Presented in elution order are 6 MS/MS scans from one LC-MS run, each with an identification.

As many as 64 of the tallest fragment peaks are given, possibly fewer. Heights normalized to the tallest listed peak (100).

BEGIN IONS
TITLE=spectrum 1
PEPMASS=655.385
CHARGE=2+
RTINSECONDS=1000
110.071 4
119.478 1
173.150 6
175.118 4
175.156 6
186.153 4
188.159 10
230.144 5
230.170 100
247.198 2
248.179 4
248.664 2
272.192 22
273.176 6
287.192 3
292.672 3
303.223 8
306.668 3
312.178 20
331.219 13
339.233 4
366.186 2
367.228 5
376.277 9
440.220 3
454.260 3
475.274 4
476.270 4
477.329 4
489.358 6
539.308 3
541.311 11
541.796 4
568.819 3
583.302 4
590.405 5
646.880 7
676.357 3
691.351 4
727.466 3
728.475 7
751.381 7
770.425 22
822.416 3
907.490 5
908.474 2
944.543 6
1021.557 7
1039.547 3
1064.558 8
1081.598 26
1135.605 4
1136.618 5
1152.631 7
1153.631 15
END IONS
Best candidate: [TMT6plex]-HSEHTLK[TMT6plex] (confidence 90%)
Fragment annotation: [(110.07, "H immonium"), (230.17, "tag ion"), (339.23, "a1"), (367.23, "b1"), (376.28, "y1"), (454.26, "b2"), (489.36, "y2"), (583.30, "b3"), (590.41, "y3"), (727.47, "y4")]

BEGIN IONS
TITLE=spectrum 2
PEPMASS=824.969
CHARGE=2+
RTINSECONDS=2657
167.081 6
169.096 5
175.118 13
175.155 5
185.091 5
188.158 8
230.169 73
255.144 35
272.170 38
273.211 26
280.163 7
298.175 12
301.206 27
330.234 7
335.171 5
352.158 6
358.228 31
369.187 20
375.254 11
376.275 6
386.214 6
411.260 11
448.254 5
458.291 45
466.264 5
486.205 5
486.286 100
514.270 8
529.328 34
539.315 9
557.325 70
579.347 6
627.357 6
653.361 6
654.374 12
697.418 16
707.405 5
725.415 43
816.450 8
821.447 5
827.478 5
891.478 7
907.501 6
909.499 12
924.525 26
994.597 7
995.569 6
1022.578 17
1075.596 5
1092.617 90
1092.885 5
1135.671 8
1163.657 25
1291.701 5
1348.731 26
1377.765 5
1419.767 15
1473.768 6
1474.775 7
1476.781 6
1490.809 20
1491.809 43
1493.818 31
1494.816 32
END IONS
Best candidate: [TMT6plex]-AGQAPAPSLLQNPR (confidence 99%)
Fragment annotation: [(167.08, "PS-H2O internal"), (169.10, "AP internal"), (175.12, "y1"), (185.09, "PS internal"), (230.17, "tag ion"), (255.14, "y2-NH3"), (272.17, "y2"), (273.21, "a1"), (280.16, "PSL-H2O internal"), (298.18, "PSL internal"), (301.21, "b1"), (330.23, "a2"), (358.23, "b2"), (369.19, "y3-NH3"), (386.21, "y3"), (411.26, "PSLL internal"), (458.29, "a3"), (466.26, "PAPSL internal"), (486.29, "b3"), (514.27, "y4"), (529.33, "a4"), (539.32, "b4-H2O"), (557.33, "b4"), (579.35, "PAPSLL internal"), (627.36, "y5"), (653.36, "PSLLQN internal"), (654.37, "b5"), (697.42, "a6"), (707.41, "b6-H2O"), (725.42, "b6"), (816.45, "p-NH3^2"), (827.48, "y7"), (891.48, "b8-H2O"), (907.50, "y8-NH3"), (909.50, "b8"), (924.53, "y8"), (995.57, "y9"), (1022.58, "b9"), (1075.60, "y10-NH3"), (1092.62, "y10"), (1135.67, "b10"), (1163.66, "y11"), (1291.70, "y12"), (1348.73, "y13"), (1377.77, "b12")]

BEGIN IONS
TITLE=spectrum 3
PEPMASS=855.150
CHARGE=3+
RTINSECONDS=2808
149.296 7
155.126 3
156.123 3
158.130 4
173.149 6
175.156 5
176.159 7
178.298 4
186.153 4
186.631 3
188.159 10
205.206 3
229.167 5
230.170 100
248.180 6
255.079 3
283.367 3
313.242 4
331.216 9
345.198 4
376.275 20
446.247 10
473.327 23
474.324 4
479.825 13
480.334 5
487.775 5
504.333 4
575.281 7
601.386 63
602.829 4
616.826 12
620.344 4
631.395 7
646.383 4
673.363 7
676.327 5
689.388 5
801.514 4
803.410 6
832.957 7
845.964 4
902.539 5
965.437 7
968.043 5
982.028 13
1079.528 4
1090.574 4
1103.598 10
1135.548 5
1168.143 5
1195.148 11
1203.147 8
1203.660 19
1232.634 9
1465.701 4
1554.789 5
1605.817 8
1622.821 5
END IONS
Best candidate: [TMT6plex]-EK[TMT6plex]EEEELMEK[TMT6plex]PQK[TMT6plex] (confidence 99%)
Fragment annotation: [(230.17, "tag ion"), (331.22, "a1"), (376.28, "y1"), (479.83, "y4^2"), (487.78, "b4^2"), (504.33, "y2"), (601.39, "y3"), (616.83, "b6^2"), (673.36, "b7^2"), (803.41, "b9^2"), (982.03, "b10^2"), (1103.60, "b5"), (1232.63, "b6"), (1605.82, "b9")]

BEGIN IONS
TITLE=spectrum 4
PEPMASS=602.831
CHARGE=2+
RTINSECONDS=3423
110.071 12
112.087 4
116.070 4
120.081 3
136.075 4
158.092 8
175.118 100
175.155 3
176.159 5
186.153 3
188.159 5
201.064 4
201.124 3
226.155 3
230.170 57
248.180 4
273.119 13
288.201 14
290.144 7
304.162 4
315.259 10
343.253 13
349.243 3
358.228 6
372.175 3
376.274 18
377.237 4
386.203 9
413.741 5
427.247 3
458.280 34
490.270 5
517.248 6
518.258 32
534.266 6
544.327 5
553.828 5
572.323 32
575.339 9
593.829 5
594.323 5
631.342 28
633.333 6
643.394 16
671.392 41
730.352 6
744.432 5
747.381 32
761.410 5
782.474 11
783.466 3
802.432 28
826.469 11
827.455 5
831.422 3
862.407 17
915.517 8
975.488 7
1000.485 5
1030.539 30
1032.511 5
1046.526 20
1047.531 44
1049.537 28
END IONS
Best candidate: [TMT6plex]-LDNVMLDR (confidence 99%)
Fragment annotation: [(112.09, "R-NH3 immonium"), (158.09, "y1-NH3"), (175.12, "y1"), (230.17, "tag ion"), (273.12, "y2-NH3"), (290.14, "y2"), (315.26, "a1"), (343.25, "b1"), (386.20, "y3-NH3"), (458.28, "b2"), (517.25, "y4-NH3"), (534.27, "y4"), (544.33, "a3"), (572.32, "b3"), (593.83, "p-H2O^2"), (594.32, "p-NH3^2"), (633.33, "y5"), (643.39, "a4"), (671.39, "b4"), (730.35, "y6-NH3"), (747.38, "y6"), (802.43, "b5"), (862.41, "y7"), (915.52, "b6"), (1030.54, "b7")]

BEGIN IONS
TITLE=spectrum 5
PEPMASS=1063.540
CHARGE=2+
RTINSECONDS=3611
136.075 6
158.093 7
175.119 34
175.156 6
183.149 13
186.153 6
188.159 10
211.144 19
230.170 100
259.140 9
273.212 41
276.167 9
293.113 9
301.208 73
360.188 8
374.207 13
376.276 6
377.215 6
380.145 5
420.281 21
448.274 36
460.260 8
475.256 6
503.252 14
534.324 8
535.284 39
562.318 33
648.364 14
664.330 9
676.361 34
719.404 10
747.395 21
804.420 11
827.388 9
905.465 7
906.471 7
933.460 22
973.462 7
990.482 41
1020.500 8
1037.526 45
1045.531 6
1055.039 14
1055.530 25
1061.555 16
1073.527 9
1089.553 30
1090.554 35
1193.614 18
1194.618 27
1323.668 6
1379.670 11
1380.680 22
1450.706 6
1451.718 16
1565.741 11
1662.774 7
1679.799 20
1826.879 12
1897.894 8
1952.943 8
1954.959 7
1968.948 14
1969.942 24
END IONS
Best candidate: [TMT6plex]-AFNNAGEGVPLYESATTR (confidence 99%)
Fragment annotation: [(136.08, "Y immonium"), (158.09, "y1-NH3"), (175.12, "y1"), (183.15, "PL-CO internal"), (211.14, "PL internal"), (230.17, "tag ion"), (259.14, "y2-NH3"), (273.21, "a1"), (276.17, "y2"), (293.11, "YE internal"), (301.21, "b1"), (360.19, "y3-NH3"), (374.21, "PLY internal"), (377.22, "y3"), (380.15, "YES internal"), (420.28, "a2"), (448.27, "b2"), (503.25, "PLYE internal"), (534.32, "a3"), (535.28, "y5"), (562.32, "b3"), (648.36, "a4"), (664.33, "y6"), (676.36, "b4"), (719.40, "a5"), (747.40, "b5"), (804.42, "b6"), (827.39, "y7"), (905.47, "a7"), (906.47, "a7 13C"), (933.46, "b7"), (973.46, "b8-NH3"), (990.48, "b8"), (1020.50, "y9-NH3"), (1037.53, "y9"), (1055.04, "p-NH3^2"), (1061.56, "a9"), (1089.55, "b9"), (1090.55, "b9 13C"), (1193.61, "y11"), (1379.67, "y13"), (1450.71, "y14")]

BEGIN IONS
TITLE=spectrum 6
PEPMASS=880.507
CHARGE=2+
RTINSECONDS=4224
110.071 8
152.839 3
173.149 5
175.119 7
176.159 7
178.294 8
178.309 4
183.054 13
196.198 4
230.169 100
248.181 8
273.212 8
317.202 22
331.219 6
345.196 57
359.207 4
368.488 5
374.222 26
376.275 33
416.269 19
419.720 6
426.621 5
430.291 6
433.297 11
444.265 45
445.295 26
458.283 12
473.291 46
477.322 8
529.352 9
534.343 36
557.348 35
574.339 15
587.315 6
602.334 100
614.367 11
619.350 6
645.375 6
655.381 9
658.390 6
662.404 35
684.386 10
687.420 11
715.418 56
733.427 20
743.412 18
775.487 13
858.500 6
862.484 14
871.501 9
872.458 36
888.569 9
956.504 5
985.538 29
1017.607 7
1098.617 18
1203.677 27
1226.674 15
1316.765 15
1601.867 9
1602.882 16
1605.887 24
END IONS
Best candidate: [TMT6plex]-DVIGEELIQGTK[TMT6plex] (confidence 90%)
Fragment annotation: [(230.17, "tag ion"), (317.20, "a1"), (345.20, "b1"), (376.28, "y1"), (416.27, "a2"), (444.27, "b2"), (477.32, "y2"), (529.35, "a3"), (534.34, "y3"), (557.35, "b3"), (602.33, "y9^2"), (614.37, "b4"), (645.38, "y4-NH3"), (662.40, "y4"), (715.42, "a5"), (743.41, "b5"), (775.49, "y5"), (871.50, "p-H2O^2"), (872.46, "b6"), (888.57, "y6"), (985.54, "b7"), (1017.61, "y7"), (1098.62, "b8"), (1203.68, "y9"), (1226.67, "b9"), (1316.77, "y10")]

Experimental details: Species in the dataset: Homo sapiens and Mus musculus. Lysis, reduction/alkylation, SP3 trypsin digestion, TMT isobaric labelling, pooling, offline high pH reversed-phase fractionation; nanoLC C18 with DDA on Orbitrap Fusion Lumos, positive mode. Sample conditions: method: TMT isobaric labelling, high pH reversed-phase fractionation, nanoLC-MS/MS DDA; fraction: fraction 10. Peptides were generated by digestion with trypsin. Spectra were acquired by HCD fragmentation.